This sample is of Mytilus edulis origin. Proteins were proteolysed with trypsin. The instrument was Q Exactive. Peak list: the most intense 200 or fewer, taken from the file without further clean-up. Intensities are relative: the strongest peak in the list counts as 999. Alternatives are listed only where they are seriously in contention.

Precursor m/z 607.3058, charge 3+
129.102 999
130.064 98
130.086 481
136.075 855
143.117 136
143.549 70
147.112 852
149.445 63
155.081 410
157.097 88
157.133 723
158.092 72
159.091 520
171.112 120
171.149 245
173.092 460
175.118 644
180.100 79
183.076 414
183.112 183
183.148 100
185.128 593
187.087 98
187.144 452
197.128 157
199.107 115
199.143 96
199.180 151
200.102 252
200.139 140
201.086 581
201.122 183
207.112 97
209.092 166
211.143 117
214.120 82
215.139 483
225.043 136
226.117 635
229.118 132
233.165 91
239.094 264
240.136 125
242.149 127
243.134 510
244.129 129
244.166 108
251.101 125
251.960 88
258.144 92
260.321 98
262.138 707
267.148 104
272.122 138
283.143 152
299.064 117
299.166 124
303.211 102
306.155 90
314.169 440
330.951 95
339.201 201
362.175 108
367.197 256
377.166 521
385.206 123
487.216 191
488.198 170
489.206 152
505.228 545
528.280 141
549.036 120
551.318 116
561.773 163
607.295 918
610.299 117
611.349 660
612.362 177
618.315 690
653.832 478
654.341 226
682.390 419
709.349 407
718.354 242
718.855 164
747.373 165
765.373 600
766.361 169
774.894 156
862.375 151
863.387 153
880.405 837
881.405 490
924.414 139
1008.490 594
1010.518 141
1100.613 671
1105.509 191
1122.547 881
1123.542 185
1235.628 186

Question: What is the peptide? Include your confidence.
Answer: EAALEAINKDFLQDDK, 0.99

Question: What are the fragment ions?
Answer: 129.102 is y_1-H2O | 130.086 is y_1-NH3 | 147.112 is y_1 | 157.133 is int. AL-CO | 173.092 is a_2 | 183.076 is b_2-H2O | 185.128 is int. AL | 201.086 is b_2 | 215.139 is int. LE-CO | 242.149 is int. LQ | 243.134 is int. LE | 244.129 is a_3 | 262.138 is y_2 | 272.122 is b_3 | 367.197 is b_4-H2O | 377.166 is y_3 | 385.206 is b_4 | 487.216 is y_4-H2O | 488.198 is y_4-NH3 | 505.228 is y_4 | 561.773 is y_9++ | 618.315 is y_5 | 653.832 is y_11++ | 709.349 is y_12-H2O++ | 718.354 is y_12++ | 718.855 is y_12++ isotope | 747.373 is y_6-H2O | 765.373 is y_6 | 774.894 is y_13++ | 880.405 is y_7 | 881.405 is y_7 isotope | 1008.490 is y_8 | 1105.509 is y_9-NH3 | 1122.547 is y_9 | 1123.542 is y_9 isotope | 1235.628 is y_10
Likely co-fragmented peptide: VVDYGWPAHLAPPLER/3 at m/z 607.32, with 175.118 is y_1 | 199.143 is b_2 | 314.169 is b_3 | 611.349 is y_5 | 682.390 is y_6 | 1100.613 is y_10